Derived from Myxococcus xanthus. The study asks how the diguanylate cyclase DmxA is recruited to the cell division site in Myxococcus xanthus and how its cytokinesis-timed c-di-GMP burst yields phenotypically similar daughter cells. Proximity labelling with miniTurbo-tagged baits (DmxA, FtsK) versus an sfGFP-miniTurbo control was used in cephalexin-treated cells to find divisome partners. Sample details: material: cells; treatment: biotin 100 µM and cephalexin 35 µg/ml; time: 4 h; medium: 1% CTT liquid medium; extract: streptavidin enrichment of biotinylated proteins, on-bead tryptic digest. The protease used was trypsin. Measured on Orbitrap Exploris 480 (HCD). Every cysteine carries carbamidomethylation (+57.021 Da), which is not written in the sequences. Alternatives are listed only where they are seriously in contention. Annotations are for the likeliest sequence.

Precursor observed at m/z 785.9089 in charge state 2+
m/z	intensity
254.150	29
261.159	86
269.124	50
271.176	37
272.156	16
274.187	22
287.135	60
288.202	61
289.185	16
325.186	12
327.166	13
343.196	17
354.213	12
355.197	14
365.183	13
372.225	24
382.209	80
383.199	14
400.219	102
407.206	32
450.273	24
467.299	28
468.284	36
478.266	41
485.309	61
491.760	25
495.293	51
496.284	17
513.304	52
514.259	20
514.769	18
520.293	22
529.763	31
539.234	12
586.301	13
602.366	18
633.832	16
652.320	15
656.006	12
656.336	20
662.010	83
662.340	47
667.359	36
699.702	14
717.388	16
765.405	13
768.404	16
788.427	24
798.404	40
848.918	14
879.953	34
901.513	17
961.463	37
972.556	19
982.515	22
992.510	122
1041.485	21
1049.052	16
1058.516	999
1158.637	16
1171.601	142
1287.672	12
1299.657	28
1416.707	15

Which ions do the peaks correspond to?
407.206 -> y3, 520.293 -> y4, 667.359 -> y5, 798.404 -> y6, 961.463 -> y7, 1058.516 -> y8, 529.763 -> y8++, 1171.601 -> y9, 586.301 -> y9++, 1299.657 -> y10, 400.219 -> b4, 513.304 -> b5, 1041.485 -> y8-NH3, 254.150 -> b3-H2O, 382.209 -> b4-H2O, 495.293 -> b5-H2O, 372.225 -> a4, 485.309 -> a5, 269.124 -> internal-GTQ-H2O, 287.135 -> internal-GTQ, 325.186 -> internal-TQL-H2O, 343.196 -> internal-TQL, 539.234 -> internal-PYMF, 652.320 -> internal-PYMFI

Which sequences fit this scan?
LGTQLPYMFIMTR 99%
Probably co-isolated: LFLPQTQLEEWALADKADLR (3+, m/z 786.42): 261.159 -> b2, 288.202 -> y2, 602.366 -> y5, 717.388 -> y6, 788.427 -> y7, 901.513 -> y8, 1287.672 -> y11, 1416.707 -> y12